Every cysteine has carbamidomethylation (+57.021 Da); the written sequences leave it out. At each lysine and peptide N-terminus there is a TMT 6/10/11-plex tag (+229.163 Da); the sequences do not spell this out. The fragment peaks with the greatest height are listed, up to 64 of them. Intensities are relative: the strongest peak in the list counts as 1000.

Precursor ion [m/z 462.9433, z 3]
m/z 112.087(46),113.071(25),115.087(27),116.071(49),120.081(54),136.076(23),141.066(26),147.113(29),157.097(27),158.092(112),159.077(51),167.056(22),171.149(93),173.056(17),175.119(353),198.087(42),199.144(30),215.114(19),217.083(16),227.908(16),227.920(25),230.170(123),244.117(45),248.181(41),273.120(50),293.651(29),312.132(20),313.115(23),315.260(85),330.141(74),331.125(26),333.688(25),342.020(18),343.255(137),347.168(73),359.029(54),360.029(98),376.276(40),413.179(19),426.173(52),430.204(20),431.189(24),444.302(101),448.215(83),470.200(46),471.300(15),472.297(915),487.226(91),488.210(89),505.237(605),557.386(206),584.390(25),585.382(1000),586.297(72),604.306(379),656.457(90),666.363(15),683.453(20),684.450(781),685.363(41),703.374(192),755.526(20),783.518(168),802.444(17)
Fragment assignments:
ion	m/z
b3	585.38
b2	472.30
b4	684.45
y5	505.24
y6	604.31
y1	175.12
a3	557.39
y7	703.37
b5	783.52
b1	343.26
cleaved tag	230.17
y1-NH3	158.09
a2	444.30
int. VV-CO	171.15
y5-H2O	487.23
a4	656.46
y5-NH3	488.21
a1	315.26
y4	448.22
y3-NH3	330.14
y3	347.17
y6-H2O	586.30
int. GT	159.08
y2-NH3	273.12
imm(R-NH3)	112.09
y5-H2O++	244.12
y7-H2O	685.36
int. VV	199.14
y6-H2O++	293.65
int. VG	157.10
int. GT-H2O	141.07
int. GTGD	331.13
y4-NH3	431.19
y4-H2O	430.20
a5	755.53
int. GD	173.06
y8	802.44
First choice: IEIVVVGTGDR
How sure: 99%
Theoretical neutral mass: 1385.8081 Da; Organism: Homo sapiens; Precursor neutral mass: 1385.808 Da

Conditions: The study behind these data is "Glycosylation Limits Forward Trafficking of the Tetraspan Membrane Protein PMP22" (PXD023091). In terms of species, the sample is from Homo sapiens. Digested with trypsin. The fragmentation method was HCD.